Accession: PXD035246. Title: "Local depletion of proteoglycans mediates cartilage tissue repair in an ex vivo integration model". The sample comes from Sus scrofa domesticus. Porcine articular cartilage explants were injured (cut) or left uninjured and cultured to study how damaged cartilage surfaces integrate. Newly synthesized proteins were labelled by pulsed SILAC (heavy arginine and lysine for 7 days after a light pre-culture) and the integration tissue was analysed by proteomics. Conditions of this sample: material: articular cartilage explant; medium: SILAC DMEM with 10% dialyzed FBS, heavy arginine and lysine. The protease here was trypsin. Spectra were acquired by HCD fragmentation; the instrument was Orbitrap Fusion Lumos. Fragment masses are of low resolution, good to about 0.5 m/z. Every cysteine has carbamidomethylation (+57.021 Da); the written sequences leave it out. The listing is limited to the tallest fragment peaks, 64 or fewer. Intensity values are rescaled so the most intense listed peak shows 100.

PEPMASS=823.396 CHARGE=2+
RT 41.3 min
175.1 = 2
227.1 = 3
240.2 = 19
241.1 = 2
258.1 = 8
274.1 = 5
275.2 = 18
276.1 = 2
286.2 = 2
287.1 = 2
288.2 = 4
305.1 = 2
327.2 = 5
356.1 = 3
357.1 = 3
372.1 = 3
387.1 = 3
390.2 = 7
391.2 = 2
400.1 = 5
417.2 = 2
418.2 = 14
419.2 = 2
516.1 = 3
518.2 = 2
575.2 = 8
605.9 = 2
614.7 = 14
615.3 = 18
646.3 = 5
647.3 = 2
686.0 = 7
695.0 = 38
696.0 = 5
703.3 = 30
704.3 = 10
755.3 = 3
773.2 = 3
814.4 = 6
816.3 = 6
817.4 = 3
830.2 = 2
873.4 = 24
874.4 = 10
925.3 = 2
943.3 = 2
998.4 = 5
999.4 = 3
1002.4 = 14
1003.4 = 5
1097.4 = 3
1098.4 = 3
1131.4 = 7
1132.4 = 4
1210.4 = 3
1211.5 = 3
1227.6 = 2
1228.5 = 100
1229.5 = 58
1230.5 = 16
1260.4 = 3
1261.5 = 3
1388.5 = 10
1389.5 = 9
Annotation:
ion	m/z
y1	175.1
b3-H2O	240.2
b3	258.1
y2	288.2
a4	390.2
y3	417.2
b4	418.2
b4 M+1	419.2
y4	518.2
y5	575.2
y12++	614.7
y6	646.3
y6 M+1	647.3
y13++	695.0
y7	703.3
y7 M+1	704.3
b7-H2O	755.3
b7	773.2
p-H2O++	814.4
y8	816.3
y8 M+1	817.4
b8	830.2
y9	873.4
y9 M+1	874.4
b9-H2O	925.3
b9	943.3
y10	1002.4
y10 M+1	1003.4
y12-H2O	1210.4
y12	1228.5
y13	1388.5
y13 M+1	1389.5
ID: GSICPEEGIGAGTELR, almost certain, 99%
Modifications: only the fixed ones
Intensity explained: 64%
Order not fixed by the main ion series: G1-I3, P5-E6